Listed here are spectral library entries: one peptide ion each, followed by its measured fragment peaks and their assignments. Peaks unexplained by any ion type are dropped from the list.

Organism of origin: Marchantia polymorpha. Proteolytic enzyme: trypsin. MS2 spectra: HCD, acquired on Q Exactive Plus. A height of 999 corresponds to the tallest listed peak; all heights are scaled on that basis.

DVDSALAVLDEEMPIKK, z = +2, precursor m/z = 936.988
129.10/212 y1-H2O+;
130.09/93 y1-NH3+;
147.11/213 y1+;
187.11/352 a2+;
203.07/84 int(DS);
215.10/354 b2+;
256.09/165 int(DSA-H2O);
274.10/118 int(DSA);
275.21/209 y2+;
330.13/248 b3+;
339.24/230 int(PIK);
343.20/61 int(SALA);
387.18/117 int(DSAL);
399.15/169 b4-H2O+;
417.16/158 b4+;
460.20/80 a5+;
470.19/566 b5-H2O+;
485.34/691 y4+;
488.20/490 b5+;
583.27/85 b6-H2O+;
601.28/353 b6+;
616.38/155 y5+;
636.84/57 y11++;
654.31/98 b7-H2O+;
672.32/517 b7+;
693.39/75 y12++;
745.42/92 y6+;
753.37/67 b8-H2O+;
771.38/269 b8+;
829.93/123 y15++;
874.47/198 y7+;
884.46/55 b9+;
928.46/63 parent-NH3++;
989.49/481 y8+;
1102.58/984 y9+;
1201.64/743 y10+;
1272.68/999 y11+;
1385.76/460 y12+;
1456.81/120 y13+
P(correct): 0.99

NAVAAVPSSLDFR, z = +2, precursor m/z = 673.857
120.08/62 imm(F);
143.12/43 int(AV-CO);
158.09/157 a2+;
169.13/19 int(VP-CO);
171.11/52 int(AV);
175.12/70 y1+;
186.09/310 b2+;
197.13/37 int(VP);
201.12/29 int(SL);
242.15/109 int(AVA);
257.16/59 a3+;
267.15/29 b3-H2O+;
268.13/65 b3-NH3+;
285.15/445 b3+;
313.19/26 int(AVAA);
322.19/278 y2+;
339.17/55 b4-NH3+;
339.20/26 int(AAVP);
356.19/133 b4+;
410.20/112 b5-NH3+;
411.21/49 y7++;
427.23/217 b5+;
498.30/20 a6+;
509.28/27 b6-NH3+;
526.30/48 b6+;
803.40/26 y7-H2O+;
804.39/41 y7-NH3+;
821.41/999 y7+;
920.48/181 y8+;
991.52/235 y9+;
1062.56/517 y10+;
1161.63/64 y11+
P(correct): 0.99

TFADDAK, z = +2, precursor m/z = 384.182
120.08/423 imm(F);
129.10/287 y1-H2O+;
130.09/86 y1-NH3+;
147.11/184 y1+;
200.14/59 y2-H2O+;
201.12/35 y2-NH3+;
218.15/326 y2+;
221.13/999 a2+;
231.11/38 b2-H2O+;
249.12/105 b2+;
302.10/132 int(ADD);
333.18/129 y3+;
333.66/29 y6++;
373.13/34 int(ADDA);
448.20/70 y4+;
519.24/556 y5+;
666.31/124 y6+
P(correct): 0.99

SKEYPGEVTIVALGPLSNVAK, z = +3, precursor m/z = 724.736
129.10/383 y1-H2O+;
130.09/112 y1-NH3+;
136.08/332 imm(Y);
147.11/193 y1+;
157.13/135 int(AL-CO);
171.11/132 int(VA);
185.13/181 int(AL);
201.12/396 y2-NH3+;
202.08/108 int(SN);
215.14/197 int(TI);
218.15/110 y2+;
242.15/264 int(ALG);
285.15/195 int(NVA);
301.15/205 int(SNV);
315.17/128 int(LSN);
364.72/350 y7++;
372.19/175 int(SNVA);
383.20/117 int(PGEV);
414.24/118 y4-NH3+;
487.23/237 b9-H2O++;
496.24/178 b9++;
508.24/141 b4+;
518.29/183 y5+;
543.77/172 b10-H2O++;
602.32/126 b11++;
728.43/719 y7+;
785.45/999 y8+;
898.53/315 y9+;
969.56/208 y10+;
973.46/183 b9-H2O+;
991.47/183 b9+;
1068.65/166 y11+;
1104.57/203 b10+;
1274.65/168 b12+
P(correct): 0.98

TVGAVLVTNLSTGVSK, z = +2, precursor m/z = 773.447
129.10/130 y1-H2O+;
147.11/92 y1+;
173.13/781 a2+;
183.11/73 b2-H2O+;
200.14/82 int(NL-CO);
201.12/406 b2+;
213.16/82 int(VL);
228.13/300 int(NL);
234.14/215 y2+;
240.13/53 b3-H2O+;
258.14/460 b3+;
301.19/154 a4+;
311.17/258 b4-H2O+;
327.20/83 int(VGAV);
329.18/590 b4+;
341.22/157 int(GAVL);
390.23/114 y4+;
400.26/168 a5+;
410.24/390 b5-H2O+;
428.25/263 b5+;
491.28/127 y5+;
513.33/66 a6+;
523.32/308 b6-H2O+;
541.33/153 b6+;
578.31/259 y6+;
622.39/60 b7-H2O+;
691.40/108 y7+;
805.44/260 y8+;
906.49/937 y9+;
1005.55/785 y10+;
1118.64/999 y11+;
1217.71/339 y12+;
1345.77/420 y14+
P(correct): 0.99

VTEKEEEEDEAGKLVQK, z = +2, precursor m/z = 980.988
129.10/489 y1-H2O+;
258.15/514 y2-NH3+;
275.17/460 y2+;
374.24/469 y3+;
487.33/324 y4+;
587.30/531 b5+;
716.35/449 b6+;
743.48/399 y7+;
816.41/591 y14++;
931.45/564 y16++;
971.99/999 parent-H2O++;
1245.64/321 y11+;
1503.70/613 y13+
P(correct): 0.99